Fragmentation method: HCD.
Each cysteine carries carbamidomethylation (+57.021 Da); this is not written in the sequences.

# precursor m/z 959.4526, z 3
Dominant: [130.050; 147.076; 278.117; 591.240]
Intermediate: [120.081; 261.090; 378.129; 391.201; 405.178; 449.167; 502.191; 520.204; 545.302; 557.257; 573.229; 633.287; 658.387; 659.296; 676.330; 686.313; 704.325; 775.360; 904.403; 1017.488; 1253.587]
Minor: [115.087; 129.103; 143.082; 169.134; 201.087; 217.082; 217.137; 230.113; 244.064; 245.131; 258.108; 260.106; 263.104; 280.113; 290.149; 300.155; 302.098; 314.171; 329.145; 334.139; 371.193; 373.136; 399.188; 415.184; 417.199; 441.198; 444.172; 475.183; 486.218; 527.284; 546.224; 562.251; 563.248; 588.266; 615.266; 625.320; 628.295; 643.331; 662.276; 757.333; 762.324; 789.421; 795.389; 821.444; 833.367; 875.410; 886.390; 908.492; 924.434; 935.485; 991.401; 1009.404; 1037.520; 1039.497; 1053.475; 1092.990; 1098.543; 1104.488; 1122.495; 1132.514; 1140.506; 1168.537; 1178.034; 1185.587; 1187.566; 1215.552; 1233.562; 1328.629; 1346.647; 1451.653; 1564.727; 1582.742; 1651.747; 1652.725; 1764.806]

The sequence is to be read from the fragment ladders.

The precursor at m/z 959.4526, charge 3+, has a neutral mass of 2875.336 Da.

y series, reading in from the C-terminus, initial value water plus a proton (19.018):
y1 147.076: +128.058 = Q
y2 278.117: +131.041 = M
y3 391.201: +113.084 = L/I
y? 935.485: +544.284 = an open gap
y? 1098.543: +163.058 = Y
y? 1185.587: +87.044 = S
From the final y ion to the full peptide (MH+): 1690.76 = an open gap

The b series is read from the N-terminus and starts from a proton (1.007):
b2 143.082: +142.075 = maybe A + A
b3 290.149: +147.067 = F
b4 405.178: +115.029 = D
b5 520.204: +115.026 = D
b6 591.240: +71.036 = A
b7 704.325: +113.085 = L/I
b8 775.360: +71.035 = A
b9 904.403: +129.043 = E
b10 1017.488: +113.085 = L/I
b11 1132.514: +115.026 = D
b12 1233.562: +101.048 = T
b13 1346.647: +113.085 = L/I

Between the cleavages of b 1346.647 and y 1185.587, by the precursor mass: 345.12 = an open gap

That gives <142.075>FDDALAELDTL<345.12>SY<544.284>LMQ; these steps do not settle the rest. L is written for L/I.

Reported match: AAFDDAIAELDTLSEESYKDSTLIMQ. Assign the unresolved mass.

The gap of 142.075 is AA, calculated 142.074.
The gap of 345.12 is SEE, calculated 345.117.
The gap of 544.284 is KDSTL, calculated 544.286.
Total: 2875.332 Da calculated, 2875.336 Da from the precursor.

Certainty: confident, 99%
Annotation: a2 at 115.087 | imm. F at 120.081 | y1-NH3 at 130.050 | b2 at 143.082 | y1 at 147.076 | internal AE at 201.087 | internal DT at 217.082 | internal IM-CO at 217.137 | internal IM at 245.131 | y2-H2O at 260.106 | y2-NH3 at 261.090 | internal FD at 263.104 | y2 at 278.117 | b3 at 290.149 | internal DAI at 300.155 | internal DDA at 302.098 | internal IAE at 314.171 | internal AFD at 334.139 | internal DAIA at 371.193 | internal FDD at 378.129 | y3 at 391.201 | b4 at 405.178 | internal DDAI at 415.184 | internal DTLS at 417.199 | internal AFDD at 449.167 | b5-H2O at 502.191 | b5 at 520.204 | a6 at 563.248 | b6-H2O at 573.229 | b6 at 591.240 | a7 at 676.330 | b7-H2O at 686.313 | b7 at 704.325 | y13-NH3++ at 757.333 | b8 at 775.360 | b9-H2O at 886.390 | b9 at 904.403 | y8 at 935.485 | b10 at 1017.488 | b20++ at 1092.990 | y9 at 1098.543 | b11 at 1132.514 | b22-H2O++ at 1178.034 | y10 at 1185.587 | b12-H2O at 1215.552 | b12 at 1233.562 | b13-H2O at 1328.629 | b13 at 1346.647